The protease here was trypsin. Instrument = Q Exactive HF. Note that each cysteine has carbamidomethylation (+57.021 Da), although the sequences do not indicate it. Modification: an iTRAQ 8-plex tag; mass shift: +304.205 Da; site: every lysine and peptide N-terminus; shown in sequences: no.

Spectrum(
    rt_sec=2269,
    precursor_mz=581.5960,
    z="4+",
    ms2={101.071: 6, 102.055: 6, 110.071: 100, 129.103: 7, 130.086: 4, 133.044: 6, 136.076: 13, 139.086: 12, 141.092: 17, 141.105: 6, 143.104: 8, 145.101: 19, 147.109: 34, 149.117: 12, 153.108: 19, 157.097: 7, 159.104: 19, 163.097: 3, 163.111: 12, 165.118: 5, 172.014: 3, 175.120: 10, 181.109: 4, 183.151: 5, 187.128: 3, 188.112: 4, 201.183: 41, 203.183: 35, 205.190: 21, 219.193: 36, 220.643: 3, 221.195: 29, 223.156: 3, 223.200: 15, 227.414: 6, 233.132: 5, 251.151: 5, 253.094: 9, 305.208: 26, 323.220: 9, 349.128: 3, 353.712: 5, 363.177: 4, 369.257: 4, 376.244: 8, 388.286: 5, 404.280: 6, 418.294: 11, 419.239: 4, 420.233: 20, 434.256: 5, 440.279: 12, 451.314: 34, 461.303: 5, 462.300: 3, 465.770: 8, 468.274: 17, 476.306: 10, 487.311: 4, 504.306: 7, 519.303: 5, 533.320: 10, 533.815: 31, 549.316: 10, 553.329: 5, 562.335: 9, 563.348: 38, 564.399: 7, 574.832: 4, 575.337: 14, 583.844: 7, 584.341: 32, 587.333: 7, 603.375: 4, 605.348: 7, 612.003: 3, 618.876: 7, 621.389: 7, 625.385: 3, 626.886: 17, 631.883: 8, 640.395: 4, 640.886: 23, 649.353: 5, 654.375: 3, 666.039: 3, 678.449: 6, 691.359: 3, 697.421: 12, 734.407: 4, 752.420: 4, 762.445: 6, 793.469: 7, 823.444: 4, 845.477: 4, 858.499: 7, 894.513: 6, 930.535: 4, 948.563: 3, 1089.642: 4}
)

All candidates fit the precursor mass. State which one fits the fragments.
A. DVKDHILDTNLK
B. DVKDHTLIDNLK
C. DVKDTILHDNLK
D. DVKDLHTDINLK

C fits best. b and y ions matched in the spectrum: 11 for A, 10 for B, 15 for C and 10 for D.

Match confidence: confident
Fragment assignments: immonium H at 110.071, b1 at 420.233, y1 at 451.314, y5^2+ at 465.770, b3^2+ at 476.306, b2 at 519.303, b4^2+ at 533.815, b9^3+ at 549.316, y2 at 564.399, b5-H2O^2+ at 575.337, b5^2+ at 584.341, b10^3+ at 587.333, b6-H2O^2+ at 631.883, b6^2+ at 640.886, y3 at 678.449, b7^2+ at 697.421, y4 at 793.469, y10-NH3^2+ at 894.513, y5 at 930.535